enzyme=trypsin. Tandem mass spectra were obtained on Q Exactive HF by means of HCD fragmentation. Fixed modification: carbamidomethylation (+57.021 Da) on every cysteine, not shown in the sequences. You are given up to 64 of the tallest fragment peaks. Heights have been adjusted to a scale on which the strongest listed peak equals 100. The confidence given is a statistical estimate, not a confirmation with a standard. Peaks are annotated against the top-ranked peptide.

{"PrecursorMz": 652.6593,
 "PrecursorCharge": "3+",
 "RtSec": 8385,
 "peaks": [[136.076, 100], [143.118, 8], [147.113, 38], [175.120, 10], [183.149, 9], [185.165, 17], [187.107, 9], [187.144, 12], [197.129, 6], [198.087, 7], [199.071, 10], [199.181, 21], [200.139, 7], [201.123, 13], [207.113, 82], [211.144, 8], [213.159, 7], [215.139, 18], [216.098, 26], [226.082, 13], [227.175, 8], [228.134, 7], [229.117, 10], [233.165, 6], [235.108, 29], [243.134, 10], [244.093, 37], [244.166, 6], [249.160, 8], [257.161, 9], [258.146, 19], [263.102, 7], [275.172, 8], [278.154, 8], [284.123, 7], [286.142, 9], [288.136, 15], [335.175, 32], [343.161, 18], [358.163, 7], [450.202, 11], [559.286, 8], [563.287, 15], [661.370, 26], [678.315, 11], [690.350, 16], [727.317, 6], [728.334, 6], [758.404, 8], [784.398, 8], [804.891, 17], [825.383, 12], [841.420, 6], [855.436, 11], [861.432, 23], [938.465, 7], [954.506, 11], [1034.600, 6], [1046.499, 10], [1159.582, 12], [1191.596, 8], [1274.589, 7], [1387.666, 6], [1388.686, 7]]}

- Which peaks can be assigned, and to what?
  147.113 → y1 +K
278.154 → y2 +M
335.175 → y3 +G
450.202 → y4 +D
563.287 → y5 +L
678.315 → y6 +D
825.383 → y7 +F
938.465 → y8 +L
690.350 → y12^2+
804.891 → y14^2+ +ND
861.432 → y15^2+ +L
235.108 → b2 +AY
207.113 → a2
185.165 → internal VL-28
200.139 → internal LN-28
201.123 → internal EV-28
213.159 → internal VL
228.134 → internal LN
229.117 → internal EV
263.102 → internal FD
286.142 → internal LDG
343.161 → internal LND
136.076 → immonium Y

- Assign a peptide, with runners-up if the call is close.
    AYLNDGREVLFDLDGMK [0.99]

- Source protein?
  Small ribosomal subunit protein mS25 (mrps-25, Q9N361, Caenorhabditis elegans), residues 80 to 96.

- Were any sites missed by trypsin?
  No cut occurred after R7, so the count is 1.